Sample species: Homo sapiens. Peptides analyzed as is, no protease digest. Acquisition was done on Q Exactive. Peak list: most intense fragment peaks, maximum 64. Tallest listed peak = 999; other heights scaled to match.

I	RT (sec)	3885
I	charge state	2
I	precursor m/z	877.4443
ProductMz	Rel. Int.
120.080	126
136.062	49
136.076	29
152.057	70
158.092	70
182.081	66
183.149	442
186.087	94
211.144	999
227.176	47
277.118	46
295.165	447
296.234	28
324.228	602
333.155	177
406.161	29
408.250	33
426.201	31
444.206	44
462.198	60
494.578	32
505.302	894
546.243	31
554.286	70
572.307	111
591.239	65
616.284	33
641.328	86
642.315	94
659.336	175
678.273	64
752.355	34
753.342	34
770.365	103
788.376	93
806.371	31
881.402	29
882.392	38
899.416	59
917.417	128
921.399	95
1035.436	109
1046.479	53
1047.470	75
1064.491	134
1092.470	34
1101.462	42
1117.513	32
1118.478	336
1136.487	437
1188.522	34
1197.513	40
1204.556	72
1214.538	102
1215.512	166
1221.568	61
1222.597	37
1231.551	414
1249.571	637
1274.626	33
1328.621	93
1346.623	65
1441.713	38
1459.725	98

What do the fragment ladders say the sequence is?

With a charge of 2+, the precursor at m/z 877.4443 amounts to 1752.874 Da as a neutral molecule.

Stepping through the y ions from the C-terminus, beginning from water plus a proton (19.018):
y1 182.081: +163.063 = Y
y2 295.165: +113.084 = L/I
y3 408.250: +113.085 = L/I
y4 505.302: +97.052 = P
From: last y ion; to: whole peptide (MH+); difference: 1248.58 = an unresolved gap

For the b series, read from the N-terminus and start from a proton (1.007):
b2 186.087: +185.080 = a gap that could be A + N, or G + Q
b3 333.155: +147.068 = F
b4 462.198: +129.043 = E
b5 591.239: +129.041 = E
b6 678.273: +87.034 = S
b7 806.371: +128.098 = K
b8 921.399: +115.028 = D
b9 1035.436: +114.037 = N
b10 1136.487: +101.051 = T
b11 1249.571: +113.084 = L/I
b12 1346.623: +97.052 = P
Gap from the last b ion to MH+ - H2O: 389.25 = an unresolved gap

Result: {185.080}FEESKDNTLPLLY, incomplete where a mass is shown. Mass does not tell L from I, so L stands for either.

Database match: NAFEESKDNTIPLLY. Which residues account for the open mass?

185.080 = NA (calculated 185.080)
Its calculated mass is 1752.857 Da, and the precursor gives 1752.874.

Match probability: 0.99
Peak assignments: 120.08: imm. F, 136.08: imm. Y, 158.09: a2, 182.08: y1, 183.15: int(IP-CO), 186.09: b2, 211.14: int(IP), 227.18: int(LL), 277.12: int(FE), 295.17: y2, 324.23: int(IPL), 333.16: b3, 406.16: int(FEE), 408.25: y3, 444.21: int(DNTI), 462.20: b4, 505.30: y4, 591.24: b5, 616.28: b11-H2O^2, 678.27: b6, 806.37: b7, 921.40: b8, 1035.44: b9, 1118.48: b10-H2O, 1136.49: b10, 1221.57: a11, 1231.55: b11-H2O, 1249.57: b11, 1328.62: b12-H2O, 1346.62: b12